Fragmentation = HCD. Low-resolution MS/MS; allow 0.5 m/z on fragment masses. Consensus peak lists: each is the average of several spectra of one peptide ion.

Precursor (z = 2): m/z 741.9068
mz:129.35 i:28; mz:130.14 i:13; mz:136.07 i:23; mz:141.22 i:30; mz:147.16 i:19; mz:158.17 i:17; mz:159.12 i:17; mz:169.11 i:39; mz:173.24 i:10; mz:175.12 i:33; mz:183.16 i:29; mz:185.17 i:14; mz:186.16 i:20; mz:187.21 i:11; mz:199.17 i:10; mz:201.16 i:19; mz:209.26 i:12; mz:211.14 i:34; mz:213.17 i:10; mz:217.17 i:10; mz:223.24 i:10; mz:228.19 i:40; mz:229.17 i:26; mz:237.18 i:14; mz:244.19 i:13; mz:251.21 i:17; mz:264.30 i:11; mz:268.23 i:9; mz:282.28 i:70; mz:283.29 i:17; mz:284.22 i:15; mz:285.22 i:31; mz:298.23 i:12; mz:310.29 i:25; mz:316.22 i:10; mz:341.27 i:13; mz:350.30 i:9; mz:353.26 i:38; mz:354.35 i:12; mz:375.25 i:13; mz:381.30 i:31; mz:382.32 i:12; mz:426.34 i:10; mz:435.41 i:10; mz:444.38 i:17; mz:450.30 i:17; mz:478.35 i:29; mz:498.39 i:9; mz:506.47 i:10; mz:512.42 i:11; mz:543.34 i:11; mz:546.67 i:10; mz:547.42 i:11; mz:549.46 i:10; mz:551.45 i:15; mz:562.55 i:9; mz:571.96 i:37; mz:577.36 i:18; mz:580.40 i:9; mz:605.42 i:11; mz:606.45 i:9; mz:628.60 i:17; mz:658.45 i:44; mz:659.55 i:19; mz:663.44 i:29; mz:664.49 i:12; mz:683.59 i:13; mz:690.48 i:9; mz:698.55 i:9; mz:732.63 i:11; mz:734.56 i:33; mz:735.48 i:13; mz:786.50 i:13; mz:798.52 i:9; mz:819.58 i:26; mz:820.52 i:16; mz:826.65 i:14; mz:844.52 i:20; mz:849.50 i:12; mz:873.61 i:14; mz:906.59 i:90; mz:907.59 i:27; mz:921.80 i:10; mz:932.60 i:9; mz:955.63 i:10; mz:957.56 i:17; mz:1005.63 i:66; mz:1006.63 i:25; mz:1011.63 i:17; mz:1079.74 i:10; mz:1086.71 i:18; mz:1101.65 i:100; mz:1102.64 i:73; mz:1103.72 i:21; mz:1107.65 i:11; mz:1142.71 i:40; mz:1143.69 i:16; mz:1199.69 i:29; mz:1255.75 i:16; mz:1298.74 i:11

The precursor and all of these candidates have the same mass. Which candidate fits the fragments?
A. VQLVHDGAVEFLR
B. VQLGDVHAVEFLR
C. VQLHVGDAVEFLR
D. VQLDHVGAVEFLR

C fits best. b and y ions that find a matching peak: 14 for A, 13 for B, 17 for C and 12 for D.

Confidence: 99%
Fragment assignments:
906.59	y8
1005.63	y9
228.19	b2
1142.71	y10
571.96	y10(2+)
211.14	b2-17
175.12	y1
734.56	y6
478.35	b4
663.44	y5
907.59	y8 iso1
1006.63	y9 iso1
577.36	b5
158.17	y1-17
628.60	y11(2+)
450.30	a4
1255.75	y11
1143.69	y10 iso1
341.27	b3
735.48	y6 iso1
849.50	y7
664.49	y5 iso1
435.41	y3
549.46	a5